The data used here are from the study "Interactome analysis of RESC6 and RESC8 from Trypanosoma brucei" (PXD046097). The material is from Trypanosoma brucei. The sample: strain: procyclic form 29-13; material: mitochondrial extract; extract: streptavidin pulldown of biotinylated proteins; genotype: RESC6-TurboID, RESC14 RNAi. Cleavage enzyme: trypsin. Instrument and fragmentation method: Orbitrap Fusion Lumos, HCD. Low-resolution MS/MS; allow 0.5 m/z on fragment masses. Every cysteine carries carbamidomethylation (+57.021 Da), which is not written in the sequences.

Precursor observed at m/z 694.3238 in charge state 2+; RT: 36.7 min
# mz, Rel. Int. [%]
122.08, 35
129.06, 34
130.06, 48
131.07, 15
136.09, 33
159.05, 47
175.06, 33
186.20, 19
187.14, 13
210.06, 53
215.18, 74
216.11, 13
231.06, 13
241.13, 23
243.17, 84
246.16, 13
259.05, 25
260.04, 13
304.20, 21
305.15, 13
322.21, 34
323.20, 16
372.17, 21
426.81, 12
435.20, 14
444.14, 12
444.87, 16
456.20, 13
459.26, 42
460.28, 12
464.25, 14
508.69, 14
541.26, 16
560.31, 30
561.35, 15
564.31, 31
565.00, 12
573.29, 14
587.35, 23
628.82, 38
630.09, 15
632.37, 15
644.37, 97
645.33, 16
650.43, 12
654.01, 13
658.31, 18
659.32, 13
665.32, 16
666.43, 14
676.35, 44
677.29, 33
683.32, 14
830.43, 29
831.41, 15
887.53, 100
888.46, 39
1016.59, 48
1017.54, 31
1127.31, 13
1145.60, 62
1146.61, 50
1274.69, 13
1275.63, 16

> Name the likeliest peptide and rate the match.
LEEEGWGQHFR
Estimated probability: 99%

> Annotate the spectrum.
887.53  y7+
644.37  y5+
243.17  b2+
215.18  a2+
1145.60  y9+
1146.61  y9+ iso1
1016.59  y8+
159.05  imm. W
459.26  y3+
888.46  y7+ iso1
322.21  y2+
175.06  y1+
1017.54  y8+ iso1
830.43  y6+
587.35  y4+
304.20  y2-H2O+
372.17  b3+
645.33  y5+ iso1
831.41  y6+ iso1
508.69  y8++
573.29  y9++
1274.69  y10+
460.28  y3+ iso1

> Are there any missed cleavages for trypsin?
No.